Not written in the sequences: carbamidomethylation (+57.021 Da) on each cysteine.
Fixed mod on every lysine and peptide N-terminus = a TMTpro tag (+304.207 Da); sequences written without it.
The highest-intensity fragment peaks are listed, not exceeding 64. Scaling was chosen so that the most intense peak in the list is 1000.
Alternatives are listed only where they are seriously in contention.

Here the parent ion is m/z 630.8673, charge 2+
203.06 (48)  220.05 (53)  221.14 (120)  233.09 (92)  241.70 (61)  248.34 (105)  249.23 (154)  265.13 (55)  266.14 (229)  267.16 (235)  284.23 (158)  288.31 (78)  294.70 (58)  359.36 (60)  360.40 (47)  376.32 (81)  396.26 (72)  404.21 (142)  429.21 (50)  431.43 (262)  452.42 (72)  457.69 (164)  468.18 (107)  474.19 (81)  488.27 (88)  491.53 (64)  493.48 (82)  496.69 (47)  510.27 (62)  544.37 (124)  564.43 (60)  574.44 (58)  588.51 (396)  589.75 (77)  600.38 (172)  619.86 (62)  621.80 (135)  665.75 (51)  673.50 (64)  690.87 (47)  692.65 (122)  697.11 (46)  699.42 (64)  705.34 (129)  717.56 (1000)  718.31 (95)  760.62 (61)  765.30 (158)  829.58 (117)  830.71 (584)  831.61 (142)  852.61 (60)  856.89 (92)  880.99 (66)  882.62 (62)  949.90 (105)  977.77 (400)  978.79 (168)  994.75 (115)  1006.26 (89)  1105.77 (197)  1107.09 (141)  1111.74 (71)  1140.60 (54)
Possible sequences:
1) VALEIFQH | secure, 99%
Modifications: only the fixed ones
Elemental formula: C53[13C]7H94N12[15N]2O15
Theoretical neutral mass: 1259.7199 Da
Mass error: +0.1 ppm
Bonds covered: 5 of 7
From protein: Large ribosomal subunit protein mL39 (MRPL39, Q9NYK5)
Fragment ions:
* 284.23 = y_2
* 431.43 = y_3
* 544.37 = y_4
* 673.50 = y_5
* 588.51 = b_3
* 717.56 = b_4
* 830.71 = b_5
* 977.77 = b_6
* 1105.77 = b_7
* 266.14 = y_2-H2O
* 267.16 = y_2-NH3
* 376.32 = a_1
* 621.80 = precursor-H2O 2+
* 831.61 = b_5 iso1
* 978.79 = b_6 iso1

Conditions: The sample was obtained from Homo sapiens. The proteins were cleaved with trypsin. Setup: Orbitrap Eclipse, HCD. Fragment masses are of low resolution, good to about 0.5 m/z.